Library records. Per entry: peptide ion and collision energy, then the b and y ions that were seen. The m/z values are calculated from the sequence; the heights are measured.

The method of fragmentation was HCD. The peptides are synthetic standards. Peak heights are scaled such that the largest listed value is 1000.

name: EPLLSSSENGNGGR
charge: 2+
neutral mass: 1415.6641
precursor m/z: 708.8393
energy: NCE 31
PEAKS
175.119, 1000 [y1]
964.408, 979 [y10]
790.344, 494 [y8]
877.376, 467 [y9]
574.269, 377 [y6]
460.226, 309 [y5]
340.187, 308 [b3]
227.103, 297 [b2]
1077.492, 261 [y11]
703.312, 163 [y7]
289.162, 145 [y3]
453.271, 99 [b4]
232.140, 78 [y2]
1190.576, 77 [y12]
540.303, 29 [b5]
1128.517, 23 [b11]

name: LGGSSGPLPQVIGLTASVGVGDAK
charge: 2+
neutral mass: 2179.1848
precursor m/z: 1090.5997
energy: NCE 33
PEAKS
1511.843, 1000 [y16]
1074.579, 876 [y12]
546.288, 603 [y6]
1187.663, 553 [y13]
904.473, 396 [y10]
1286.731, 317 [y14]
390.198, 302 [y4]
732.389, 287 [y8]
803.426, 268 [y9]
669.357, 255 [b8]
218.150, 245 [y2]
645.357, 189 [y7]
556.273, 176 [b7]
756.425, 167 [y16 2+]
993.536, 140 [b11]
1017.557, 121 [y11]
489.267, 117 [y5]
333.177, 73 [y3]
1106.620, 71 [b12]
147.113, 69 [y1]
228.134, 65 [b3]
315.166, 63 [b4]
894.468, 62 [b10]
459.220, 61 [b6]
1414.790, 56 [y15]
171.113, 50 [b2]
1721.980, 37 [y18]
1163.642, 33 [b13]
402.198, 32 [b5]
1624.927, 32 [y17]
1005.547, 28 [y22 2+]
1276.726, 26 [b14]

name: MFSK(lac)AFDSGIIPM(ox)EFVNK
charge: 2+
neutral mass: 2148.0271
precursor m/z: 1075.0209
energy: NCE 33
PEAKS
880.423, 1000 [y7]
279.116, 248 [b2]
507.293, 209 [y4]
261.156, 204 [y2]
993.507, 162 [y8]
636.335, 135 [y5]
360.224, 102 [y3]
1512.740, 91 [y13]
1163.613, 85 [y10]
147.113, 80 [y1]
637.301, 73 [b5]
1365.672, 71 [y12]
1250.645, 65 [y11]
1583.777, 57 [y14]
366.148, 55 [b3]
784.370, 53 [b6]
566.264, 42 [b4]